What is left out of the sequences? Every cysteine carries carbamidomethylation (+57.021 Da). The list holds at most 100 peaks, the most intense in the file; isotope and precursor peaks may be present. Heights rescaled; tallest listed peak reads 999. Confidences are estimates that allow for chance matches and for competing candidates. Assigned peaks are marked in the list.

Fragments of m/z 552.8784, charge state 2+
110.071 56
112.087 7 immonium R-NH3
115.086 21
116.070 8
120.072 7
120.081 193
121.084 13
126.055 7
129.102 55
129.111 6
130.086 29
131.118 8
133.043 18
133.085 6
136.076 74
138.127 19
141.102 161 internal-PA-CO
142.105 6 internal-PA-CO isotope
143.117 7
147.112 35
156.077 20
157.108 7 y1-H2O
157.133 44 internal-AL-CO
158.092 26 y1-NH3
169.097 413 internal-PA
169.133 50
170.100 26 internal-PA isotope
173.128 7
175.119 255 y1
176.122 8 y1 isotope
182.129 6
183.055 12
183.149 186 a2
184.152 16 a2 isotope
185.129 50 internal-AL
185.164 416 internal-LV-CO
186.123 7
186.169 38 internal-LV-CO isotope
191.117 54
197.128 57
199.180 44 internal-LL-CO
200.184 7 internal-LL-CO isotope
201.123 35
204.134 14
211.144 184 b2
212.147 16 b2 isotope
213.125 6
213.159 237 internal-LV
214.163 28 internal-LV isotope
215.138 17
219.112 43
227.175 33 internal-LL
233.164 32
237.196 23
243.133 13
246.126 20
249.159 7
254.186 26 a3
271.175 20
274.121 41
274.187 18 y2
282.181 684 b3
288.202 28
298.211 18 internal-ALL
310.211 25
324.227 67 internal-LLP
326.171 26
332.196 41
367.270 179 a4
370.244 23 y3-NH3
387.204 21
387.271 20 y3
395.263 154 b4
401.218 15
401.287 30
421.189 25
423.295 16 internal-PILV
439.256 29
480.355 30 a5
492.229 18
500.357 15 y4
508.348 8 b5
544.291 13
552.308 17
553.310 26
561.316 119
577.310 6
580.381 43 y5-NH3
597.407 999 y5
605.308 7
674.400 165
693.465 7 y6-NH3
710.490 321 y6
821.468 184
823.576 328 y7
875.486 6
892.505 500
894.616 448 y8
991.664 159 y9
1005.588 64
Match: LPALLPILVR
Probability: 0.99
Molecular formula: C54H97N13O11
Calculated mass: 1103.7431 Da
Mass error: -0.7 ppm
Matched intensity: 71%
Cleavages seen: 9 of 9

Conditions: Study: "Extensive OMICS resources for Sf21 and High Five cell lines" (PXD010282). Species listed for the study: Spodoptera frugiperda and Trichoplusia ni. Experimental condition: strain: Sf21; material: cells; extract: tryptic peptides, high pH reversed-phase prefractionated; method: MaxQuant Andromeda peak list, HCD FTMS. Protease for the digest: trypsin. Peaks come from MaxQuant's processed lists, in which most multiply charged fragments are given as 1+.